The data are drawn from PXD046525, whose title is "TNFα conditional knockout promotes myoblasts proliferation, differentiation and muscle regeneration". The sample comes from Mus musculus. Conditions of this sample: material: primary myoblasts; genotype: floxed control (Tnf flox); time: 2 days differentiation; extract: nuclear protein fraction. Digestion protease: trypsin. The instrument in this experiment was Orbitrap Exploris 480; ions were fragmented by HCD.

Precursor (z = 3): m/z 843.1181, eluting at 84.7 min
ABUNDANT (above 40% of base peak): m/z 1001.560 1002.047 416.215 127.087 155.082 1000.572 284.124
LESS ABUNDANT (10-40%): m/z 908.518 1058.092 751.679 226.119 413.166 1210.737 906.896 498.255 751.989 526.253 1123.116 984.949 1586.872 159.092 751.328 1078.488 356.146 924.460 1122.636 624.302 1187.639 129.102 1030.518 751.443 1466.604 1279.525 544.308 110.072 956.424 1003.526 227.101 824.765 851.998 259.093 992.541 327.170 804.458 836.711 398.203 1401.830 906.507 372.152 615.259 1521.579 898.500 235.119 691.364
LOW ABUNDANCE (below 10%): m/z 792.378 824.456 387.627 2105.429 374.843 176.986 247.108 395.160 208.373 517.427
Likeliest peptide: GPEELWNSLGPHPIPVIFKPQTA
Confidence: 99%
Other possibilities: none
Calculated monoisotopic mass: 2526.3271 Da | Error: +2.1 ppm | Matched intensity: 54% | Bonds covered: 12 of 22 | Protein: Exostosin-like 2 (Extl2, Q9ES89) | Organism: Mus musculus | Precursor neutral mass: 2526.332 Da | Order taken from the database: G1-P2, N7-L9, G10-H12, P13-I14, P15-V16, P20-A23
Peak labels: 110.072 [Imm-H], 127.087 [a2], 155.082 [b2], 159.092 [Imm-W], 226.119 [int PQ], 227.101 [int PE], 235.119 [int PH], 259.093 [int EE], 284.124 [b3], 356.146 [int PEE], 395.160 [b4-H2O], 398.203 [y4-H2O], 413.166 [b4], 416.215 [y4], 498.255 [a5], 526.253 [b5], 544.308 [y5], 691.364 [y6], 751.443 [y14^2], 804.458 [y7], 908.518 [y17^2], 992.541 [y18-H2O^2], 1000.572 [y9], 1001.560 [y18^2], 1058.092 [y19^2], 1210.737 [y11]